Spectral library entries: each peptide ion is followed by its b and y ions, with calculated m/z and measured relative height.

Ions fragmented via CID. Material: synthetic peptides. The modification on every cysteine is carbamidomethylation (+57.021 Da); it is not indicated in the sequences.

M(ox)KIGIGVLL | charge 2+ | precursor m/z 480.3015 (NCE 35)
245.19=43.99 = y2
276.14=8.00 = b2
344.25=6.00 = y3
358.21=13.00 = b7²⁺
389.22=11.00 = b3
401.28=58.98 = y4
414.75=100.00 = b8²⁺
446.24=2.00 = b4
514.36=2.00 = y5
559.33=12.00 = b5
571.38=7.00 = y6
616.35=4.00 = b6
684.47=14.00 = y7
715.42=81.01 = b7
812.56=2.00 = y8
828.50=18.01 = b8

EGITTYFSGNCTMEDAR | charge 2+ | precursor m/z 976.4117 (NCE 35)
361.18=10.00 = y3
401.20=1.00 = b4
490.23=16.00 = y4
498.70=1.00 = y8²⁺
502.25=3.00 = b5
527.21=2.00 = y9²⁺
570.72=2.00 = y10²⁺
621.27=16.00 = y5
644.26=3.00 = y11²⁺
665.31=10.00 = b6
722.31=18.01 = y6
725.79=6.00 = y12²⁺
776.31=20.00 = y13²⁺
812.38=15.00 = b7
826.84=13.00 = y14²⁺
882.34=29.00 = y7
883.38=14.00 = y15²⁺
899.41=10.00 = b8
911.89=5.00 = y16²⁺
956.44=1.00 = b9
996.39=16.00 = y8
1053.41=66.99 = y9
1070.48=5.00 = b10
1140.44=100.00 = y10
1230.51=8.00 = b11
1287.51=100.00 = y11
1331.56=4.00 = b12
1450.57=33.01 = y12
1462.60=6.00 = b13
1551.62=11.00 = y13
1591.64=3.00 = b14
1652.67=5.00 = y14
1706.67=8.00 = b15
1777.70=5.00 = b16

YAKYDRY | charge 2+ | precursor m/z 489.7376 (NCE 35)
182.08=3.00 = y1
235.11=10.00 = b2
321.15=1.00 = b5²⁺
338.18=16.00 = y2
363.20=5.00 = b3
372.69=100.00 = y5²⁺
399.20=12.00 = b6²⁺
408.21=70.02 = y6²⁺
453.21=23.00 = y3
526.27=9.00 = b4
616.27=100.00 = y4
641.29=9.00 = b5
744.37=40.99 = y5
797.39=2.00 = b6
815.40=9.00 = y6

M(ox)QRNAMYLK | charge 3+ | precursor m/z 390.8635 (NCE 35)
130.60=3.00 = y2²⁺
147.11=5.00 = y1
212.13=2.00 = y3²⁺
216.60=1.00 = b3²⁺
260.20=4.00 = y2
273.63=7.00 = b4²⁺
276.10=2.00 = b2
277.65=5.00 = y4²⁺
309.14=10.00 = b5²⁺
313.17=4.00 = y5²⁺
370.19=100.00 = y6²⁺
374.67=6.00 = b6²⁺
423.26=26.00 = y3
448.24=16.00 = y7²⁺
456.20=6.00 = b7²⁺
512.27=10.00 = y8²⁺
546.25=5.00 = b4
554.30=14.00 = y4
617.28=3.00 = b5
625.34=4.00 = y5
748.32=1.00 = b6

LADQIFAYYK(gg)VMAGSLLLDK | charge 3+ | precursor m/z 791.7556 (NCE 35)
262.14=4.00 = y2
300.16=5.00 = b3
375.22=7.00 = y3
408.74=2.00 = y8²⁺
428.21=9.00 = b4
474.27=5.00 = y9²⁺
488.31=8.00 = y4
523.80=8.00 = y10²⁺
541.30=18.99 = b5
601.39=7.00 = y5
644.87=10.00 = y11²⁺
664.34=3.00 = b10²⁺
688.37=24.00 = b6
713.87=9.00 = b11²⁺
726.40=21.00 = y12²⁺
745.45=68.99 = y7
759.40=20.00 = b7
779.39=3.00 = b12²⁺
807.93=14.00 = y13²⁺
814.91=2.00 = b13²⁺
816.48=58.01 = y8
843.42=21.00 = b14²⁺
886.94=7.00 = b15²⁺
916.98=47.00 = y15²⁺
922.47=18.01 = b8
943.48=2.00 = b16²⁺
947.52=47.00 = y9
973.53=47.00 = y16²⁺
1000.02=3.00 = b17²⁺
1037.56=20.00 = y17²⁺
1046.59=17.00 = y10
1056.56=2.00 = b18²⁺
1085.53=12.00 = b9
1095.07=100.00 = y18²⁺
1114.08=3.00 = b19²⁺
1130.59=7.00 = y19²⁺
1288.73=2.00 = y11
1327.67=2.00 = b10
1426.74=2.00 = b11

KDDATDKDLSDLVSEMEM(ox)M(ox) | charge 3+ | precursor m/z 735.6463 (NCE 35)
244.13=2.00 = b2
313.09=13.00 = y2
359.16=2.00 = b3
430.19=2.00 = b4
442.13=6.00 = y3
445.20=2.00 = b8²⁺
501.74=8.00 = b9²⁺
531.24=4.00 = b5
545.26=4.00 = b10²⁺
573.17=18.01 = y4
646.27=12.00 = b6
659.31=25.00 = b12²⁺
702.21=14.00 = y5
708.85=97.02 = b13²⁺
752.36=13.00 = b14²⁺
774.36=5.00 = b7
780.34=2.00 = y13²⁺
789.25=50.98 = y6
816.88=37.01 = b15²⁺
837.85=2.00 = y14²⁺
882.40=41.99 = b16²⁺
888.31=14.00 = y7
889.39=7.00 = b8
923.89=2.00 = y16²⁺
946.93=66.99 = b17²⁺
981.40=3.00 = y17²⁺
1001.40=4.00 = y8
1002.47=6.00 = b9
1020.44=100.00 = b18²⁺
1038.92=4.00 = y18²⁺
1089.51=1.00 = b10
1116.43=3.00 = y9
1203.46=3.00 = y10
1204.53=2.00 = b11

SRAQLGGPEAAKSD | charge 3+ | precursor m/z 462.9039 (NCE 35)
221.08=5.00 = y2
222.12=1.00 = b4²⁺
244.14=2.00 = b2
246.13=1.00 = y5²⁺
278.66=2.00 = b5²⁺
307.17=4.00 = b6²⁺
315.18=3.00 = b3
335.69=8.00 = b7²⁺
349.17=12.00 = y3
359.17=100.00 = y7²⁺
384.21=7.00 = b8²⁺
387.69=30.00 = y8²⁺
416.20=17.00 = y9²⁺
420.21=24.00 = y4
443.24=56.01 = b4
448.73=26.00 = b9²⁺
472.74=4.00 = y10²⁺
484.25=18.01 = b10²⁺
491.25=25.00 = y5
519.77=11.00 = b11²⁺
536.77=3.00 = y11²⁺
556.32=15.00 = b5
572.29=13.00 = y12²⁺
583.82=12.00 = b12²⁺
613.34=28.00 = b6
620.29=17.00 = y6
627.33=16.00 = b13²⁺
650.34=3.00 = y13²⁺
670.36=50.00 = b7
717.34=12.00 = y7
774.36=4.00 = y8
831.38=4.00 = y9
1038.53=2.00 = b11

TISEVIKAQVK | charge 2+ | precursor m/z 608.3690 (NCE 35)
215.14=7.00 = b2
246.18=3.00 = y2
302.17=2.00 = b3
374.24=3.00 = y3
393.27=4.00 = y7²⁺
431.21=5.00 = b4
445.28=23.00 = y4
457.79=4.00 = y8²⁺
501.30=100.00 = y9²⁺
530.28=6.00 = b5
557.85=6.00 = y10²⁺
573.37=23.00 = y5
643.37=4.00 = b6
686.46=36.01 = y6
771.46=2.00 = b7
785.52=20.00 = y7
842.50=5.00 = b8
914.57=8.00 = y8
970.56=6.00 = b9
1001.60=52.98 = y9
1069.63=7.00 = b10

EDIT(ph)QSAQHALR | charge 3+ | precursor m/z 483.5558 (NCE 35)
175.12=2.00 = y1
245.08=4.00 = b2
248.65=4.00 = y4²⁺
288.20=2.00 = y2
312.68=7.00 = y5²⁺
348.20=38.99 = y6²⁺
358.16=1.00 = b3
359.24=4.00 = y3
391.72=100.00 = y7²⁺
455.75=31.01 = y8²⁺
496.30=9.00 = y4
539.17=2.00 = b4
545.71=2.00 = b9²⁺
546.25=81.98 = y9²⁺
581.23=2.00 = b10²⁺
602.80=14.00 = y10²⁺
624.36=2.00 = y5
637.77=2.00 = b11²⁺
660.31=4.00 = y11²⁺
754.27=1.00 = b6
782.43=1.00 = y7

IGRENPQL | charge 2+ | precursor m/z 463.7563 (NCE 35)
334.18=5.00 = b6²⁺
357.21=15.00 = y3
398.21=100.00 = b7²⁺
407.21=6.00 = y7²⁺
456.26=1.00 = b4
570.30=21.00 = b5
667.35=2.00 = b6
795.41=4.00 = b7
813.42=2.00 = y7

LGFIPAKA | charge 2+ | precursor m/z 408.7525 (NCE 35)
171.11=9.59 = b2
218.15=2.74 = y2
289.19=4.11 = y3
318.18=42.46 = b3
323.70=13.70 = y6²⁺
352.21=6.85 = y7²⁺
364.23=16.44 = b7²⁺
386.24=100.00 = y4
431.27=36.99 = b4
499.32=19.18 = y5
528.32=5.48 = b5
599.36=2.74 = b6
646.39=27.39 = y6
703.41=15.06 = y7
727.45=5.48 = b7

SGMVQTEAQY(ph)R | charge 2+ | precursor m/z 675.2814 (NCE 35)
276.10=24.00 = b3
373.65=10.00 = y5²⁺
375.17=30.00 = b4
418.15=26.00 = y2
424.17=3.00 = y6²⁺
488.20=10.00 = y7²⁺
503.23=21.00 = b5
537.73=39.99 = y8²⁺
546.21=31.01 = y3
603.25=12.00 = y9²⁺
604.28=22.00 = b6
617.24=79.00 = y4
631.77=29.00 = y10²⁺
733.32=20.00 = b7
746.29=28.00 = y5
804.36=7.00 = b8
847.33=100.00 = y6
932.41=9.00 = b9
975.39=32.01 = y7
1074.46=18.01 = y8
1175.44=9.00 = b10

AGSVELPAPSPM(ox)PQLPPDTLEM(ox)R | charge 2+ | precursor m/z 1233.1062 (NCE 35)
451.20=1.00 = y3
557.29=3.00 = b6
654.35=2.00 = b7
665.33=10.00 = y5
725.38=9.00 = b8
778.88=4.00 = y13²⁺
780.36=3.00 = y6
822.44=2.00 = b9
870.92=15.00 = y15²⁺
877.41=3.00 = y7
909.47=7.00 = b10
954.96=81.01 = y17²⁺
974.46=100.00 = y8
1011.51=30.00 = y18²⁺
1076.03=7.00 = y19²⁺
1087.55=9.00 = y9
1125.56=2.00 = y20²⁺
1153.56=15.00 = b12
1169.08=3.00 = y21²⁺
1197.59=2.00 = y22²⁺
1215.60=12.00 = y10
1312.66=24.00 = y11
1378.67=5.00 = b14
1491.75=50.00 = b15
1556.74=14.00 = y13
1588.80=1.00 = b16
1643.78=1.00 = y14
1740.83=29.00 = y15
1800.88=3.00 = b18
1811.87=2.00 = y16
1908.92=20.00 = y17

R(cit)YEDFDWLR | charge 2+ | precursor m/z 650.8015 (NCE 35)
288.20=52.98 = y2
321.16=12.00 = b2
450.20=11.00 = b3
474.28=56.98 = y3
490.73=4.00 = y7²⁺
507.20=1.00 = b7²⁺
563.75=14.00 = b8²⁺
565.23=10.00 = b4
572.26=47.00 = y8²⁺
589.31=87.01 = y4
712.29=4.00 = b5
736.38=58.01 = y5
827.32=9.00 = b6
851.40=91.02 = y6
980.45=100.00 = y7
1013.40=5.00 = b7
1126.48=7.00 = b8
1143.51=12.00 = y8